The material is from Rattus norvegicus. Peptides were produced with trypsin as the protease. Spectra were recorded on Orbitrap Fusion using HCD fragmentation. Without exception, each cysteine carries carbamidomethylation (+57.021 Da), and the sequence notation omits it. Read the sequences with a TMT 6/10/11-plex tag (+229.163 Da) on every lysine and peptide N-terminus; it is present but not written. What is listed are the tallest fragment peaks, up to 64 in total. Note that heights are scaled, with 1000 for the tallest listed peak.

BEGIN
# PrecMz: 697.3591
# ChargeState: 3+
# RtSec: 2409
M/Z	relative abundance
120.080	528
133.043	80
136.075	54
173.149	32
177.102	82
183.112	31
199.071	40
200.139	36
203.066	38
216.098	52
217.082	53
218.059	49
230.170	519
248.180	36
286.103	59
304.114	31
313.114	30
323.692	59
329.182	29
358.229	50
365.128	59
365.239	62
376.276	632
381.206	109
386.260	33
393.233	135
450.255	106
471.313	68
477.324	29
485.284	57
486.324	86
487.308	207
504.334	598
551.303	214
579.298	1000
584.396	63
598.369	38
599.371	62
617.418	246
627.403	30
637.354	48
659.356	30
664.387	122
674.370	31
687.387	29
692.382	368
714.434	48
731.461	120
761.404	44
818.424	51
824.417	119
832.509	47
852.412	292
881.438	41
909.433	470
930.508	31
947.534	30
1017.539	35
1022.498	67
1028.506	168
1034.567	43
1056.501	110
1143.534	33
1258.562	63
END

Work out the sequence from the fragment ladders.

With a charge of 3+, the precursor at m/z 697.3591 amounts to 2089.055 Da as a neutral molecule.

The y series goes from the C-terminus, and its starting value is water plus a proton (19.018):
y1 376.276: +357.258 = K(+229.16)
y2 504.334: +128.058 = Q
y3 617.418: +113.084 = L/I
y4 731.461: +114.043 = N
y5 832.509: +101.048 = T
y6 947.534: +115.025 = D
y7 1034.567: +87.033 = S
From: last y ion; to: whole peptide (MH+); difference: 1055.50 = a stretch that the mass alone does not identify

Stepping through the b ions from the N-terminus, beginning from a proton (1.007):
b1 393.233: +392.226 = Y with the terminal +229.16
b2 450.255: +57.022 = G
b3 579.298: +129.043 = E
b4 692.382: +113.084 = L/I
b5 852.412: +160.030 = C(+57.02)
b6 909.433: +57.021 = G
b7 1056.501: +147.068 = F
b8 1143.534: +87.033 = S
b9 1258.562: +115.028 = D

The matched sequence, YGEICGFSDTNLQK, has a theoretical mass of 2089.056 Da. Note that the steps do not separate L from I.

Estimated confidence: 99%
Fragment matches:
  120.080 imm F
  133.043 imm C(cam)
  136.075 imm Y
  199.071 internal DT-H2O
  203.066 internal SD
  216.098 internal TN
  217.082 internal DT
  218.059 internal CG
  230.170 intact tag
  286.103 internal SDT-H2O
  304.114 internal SDT
  329.182 internal TNL
  365.128 internal CGF
  365.239 a1
  376.276 y1
  393.233 b1
  450.255 b2
  486.324 y2-H2O
  487.308 y2-NH3
  504.334 y2
  551.303 a3
  579.298 b3
  617.418 y3
  664.387 a4
  674.370 b4-H2O
  692.382 b4
  714.434 y4-NH3
  731.461 y4
  824.417 a5
  832.509 y5
  852.412 b5
  881.438 a6
  909.433 b6
  930.508 y6-NH3
  947.534 y6
  1017.539 y7-NH3
  1028.506 a7
  1034.567 y7
  1056.501 b7
  1143.534 b8
  1258.562 b9